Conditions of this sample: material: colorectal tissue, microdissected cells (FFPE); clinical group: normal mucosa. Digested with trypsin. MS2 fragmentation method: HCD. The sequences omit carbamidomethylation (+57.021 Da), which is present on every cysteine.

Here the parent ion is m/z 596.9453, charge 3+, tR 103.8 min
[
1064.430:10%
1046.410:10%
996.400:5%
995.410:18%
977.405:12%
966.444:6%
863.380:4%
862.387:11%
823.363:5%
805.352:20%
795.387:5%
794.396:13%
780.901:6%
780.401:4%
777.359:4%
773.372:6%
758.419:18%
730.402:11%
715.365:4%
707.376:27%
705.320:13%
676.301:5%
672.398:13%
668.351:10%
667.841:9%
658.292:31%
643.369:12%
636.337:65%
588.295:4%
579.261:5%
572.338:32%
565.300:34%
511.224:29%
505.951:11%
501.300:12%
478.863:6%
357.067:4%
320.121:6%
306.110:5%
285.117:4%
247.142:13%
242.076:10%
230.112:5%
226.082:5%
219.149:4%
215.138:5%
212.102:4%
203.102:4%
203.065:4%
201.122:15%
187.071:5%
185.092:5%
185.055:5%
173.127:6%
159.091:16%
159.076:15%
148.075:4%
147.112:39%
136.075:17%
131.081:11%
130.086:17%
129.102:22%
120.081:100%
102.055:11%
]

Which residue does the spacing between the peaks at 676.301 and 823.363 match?
The observed gap, 147.062, agrees with the residue mass of phenylalanine (F), 147.068.

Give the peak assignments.
ion	m/z
y1 +K	147.112
y5	565.300
y6 +A	636.337
y7 +A	707.376
y8 +S	794.396
y10 +GD	966.444
y14²⁺	773.372
b5	676.301
b6 +F	823.363
b8 +GD	995.410
y1-H2O	129.102
y1-NH3	130.086
y5-CH4SO	501.300
y6-CH4SO	572.338
y8-CH4SO	730.402
b2-H2O	226.082
b4-H2O	511.224
b5-H2O	658.292
b6-H2O	805.352
b7-H2O	862.387
b7-NH3	863.380
b8-H2O	977.405
b9-H2O	1064.430
a1	102.055
int SA-CO	131.081
int SA	159.076
int DS-H2O	185.055
int DS	203.065
int SAA-H2O	212.102
int SAA	230.112
int ASM[+15.9949]	306.110
int FGD	320.121
F immonium	120.081

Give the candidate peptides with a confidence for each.
  ENERFFGDSAASM[+15.9949]AIK (prob. 99%)

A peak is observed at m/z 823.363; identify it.
Peak m/z 823.363 -> b6: the first 6 residues (ENERFF), charge 1+.